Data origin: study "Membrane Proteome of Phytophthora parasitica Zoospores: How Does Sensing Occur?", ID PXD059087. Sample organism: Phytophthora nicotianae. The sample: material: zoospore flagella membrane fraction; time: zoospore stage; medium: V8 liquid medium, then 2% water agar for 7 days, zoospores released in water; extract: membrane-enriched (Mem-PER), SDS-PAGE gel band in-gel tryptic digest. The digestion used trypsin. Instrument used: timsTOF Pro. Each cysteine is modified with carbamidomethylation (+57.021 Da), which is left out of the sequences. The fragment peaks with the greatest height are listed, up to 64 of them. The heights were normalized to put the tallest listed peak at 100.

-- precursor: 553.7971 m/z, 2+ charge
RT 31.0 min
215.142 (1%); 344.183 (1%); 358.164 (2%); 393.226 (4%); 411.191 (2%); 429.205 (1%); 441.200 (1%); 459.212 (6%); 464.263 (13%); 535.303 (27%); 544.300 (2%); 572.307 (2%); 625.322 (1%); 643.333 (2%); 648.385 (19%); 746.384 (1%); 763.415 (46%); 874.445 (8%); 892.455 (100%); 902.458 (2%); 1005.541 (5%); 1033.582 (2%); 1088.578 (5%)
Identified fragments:
393.226 → y3
464.263 → y4
535.303 → y5
648.385 → y6
763.415 → y7
892.455 → y8
1005.541 → y9
215.142 → b2
344.183 → b3
459.212 → b4
643.333 → b6
746.384 → y7-NH3
874.445 → y8-H2O
441.200 → b4-H2O
625.322 → b6-H2O
358.164 → internal-LED
Proposed peptides:
1. TLEDLAAFAR | 0.99
Modified residues: none | Chemical formula: C49H79N13O16 | Monoisotopic mass: 1105.5768 Da | Matched intensity: 94% | Measured neutral mass: 1105.580 Da